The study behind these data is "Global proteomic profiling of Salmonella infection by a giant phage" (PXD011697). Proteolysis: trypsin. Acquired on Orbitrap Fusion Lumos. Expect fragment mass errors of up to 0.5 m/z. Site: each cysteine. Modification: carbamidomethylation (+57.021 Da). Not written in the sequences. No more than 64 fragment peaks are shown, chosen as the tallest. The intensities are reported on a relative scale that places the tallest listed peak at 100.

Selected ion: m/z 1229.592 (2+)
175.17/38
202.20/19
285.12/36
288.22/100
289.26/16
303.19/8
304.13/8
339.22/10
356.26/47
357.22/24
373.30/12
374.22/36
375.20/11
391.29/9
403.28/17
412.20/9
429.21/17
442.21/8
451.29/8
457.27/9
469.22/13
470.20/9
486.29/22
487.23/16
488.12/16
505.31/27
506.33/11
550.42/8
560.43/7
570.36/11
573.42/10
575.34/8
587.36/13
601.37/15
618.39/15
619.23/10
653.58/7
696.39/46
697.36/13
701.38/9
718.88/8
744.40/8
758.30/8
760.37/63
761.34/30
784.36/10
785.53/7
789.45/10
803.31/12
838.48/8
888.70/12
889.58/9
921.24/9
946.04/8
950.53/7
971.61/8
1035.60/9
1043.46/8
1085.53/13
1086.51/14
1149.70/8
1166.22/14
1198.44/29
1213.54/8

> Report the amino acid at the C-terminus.
The residue is arginine (R).

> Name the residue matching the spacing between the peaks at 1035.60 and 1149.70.
Delta = 114.10; match: asparagine (N) (residue mass 114.04).

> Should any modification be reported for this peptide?
Yes. Modification entry: oxidation on M14 and oxidation on M18.

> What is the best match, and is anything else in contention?
NSTAMLTTFNEVNM(ox)KPIM(ox)DLR, high, 99%

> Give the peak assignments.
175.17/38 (y1)
202.20/19 (b2)
285.12/36 (b3-H2O)
288.22/100 (y2)
289.26/16 (unassigned)
303.19/8 (b3)
304.13/8 (unassigned)
339.22/10 (unassigned)
356.26/47 (b4-H2O)
357.22/24 (unassigned)
373.30/12 (unassigned)
374.22/36 (b4)
375.20/11 (b4 isotope)
391.29/9 (unassigned)
403.28/17 (y3)
412.20/9 (unassigned)
429.21/17 (unassigned)
442.21/8 (unassigned)
451.29/8 (unassigned)
457.27/9 (unassigned)
469.22/13 (unassigned)
470.20/9 (unassigned)
486.29/22 (unassigned)
487.23/16 (unassigned)
488.12/16 (unassigned)
505.31/27 (b5)
506.33/11 (b5 isotope)
550.42/8 (y4)
560.43/7 (unassigned)
570.36/11 (unassigned)
573.42/10 (unassigned)
575.34/8 (unassigned)
587.36/13 (unassigned)
601.37/15 (b6-NH3)
618.39/15 (b6)
619.23/10 (unassigned)
653.58/7 (unassigned)
696.39/46 (unassigned)
697.36/13 (unassigned)
701.38/9 (b7-H2O)
718.88/8 (unassigned)
744.40/8 (unassigned)
758.30/8 (unassigned)
760.37/63 (y6)
761.34/30 (y6 isotope)
784.36/10 (unassigned)
785.53/7 (unassigned)
789.45/10 (unassigned)
803.31/12 (unassigned)
838.48/8 (unassigned)
888.70/12 (unassigned)
889.58/9 (unassigned)
921.24/9 (y15++)
946.04/8 (b17-H2O++)
950.53/7 (b9-NH3)
971.61/8 (unassigned)
1035.60/9 (y8)
1043.46/8 (unassigned)
1085.53/13 (unassigned)
1086.51/14 (unassigned)
1149.70/8 (y9)
1166.22/14 (unassigned)
1198.44/29 (unassigned)
1213.54/8 (unassigned)

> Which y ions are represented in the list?
y1, y2, y3, y4, y6, y8, y9 and y15.

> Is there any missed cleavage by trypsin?
Missed cleavages: none.

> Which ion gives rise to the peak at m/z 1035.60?
m/z 1035.60, ion y8, the last 8 residues (MKPIMDLR), charge 1+.

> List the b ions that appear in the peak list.
b2, b3, b4, b5 and b6.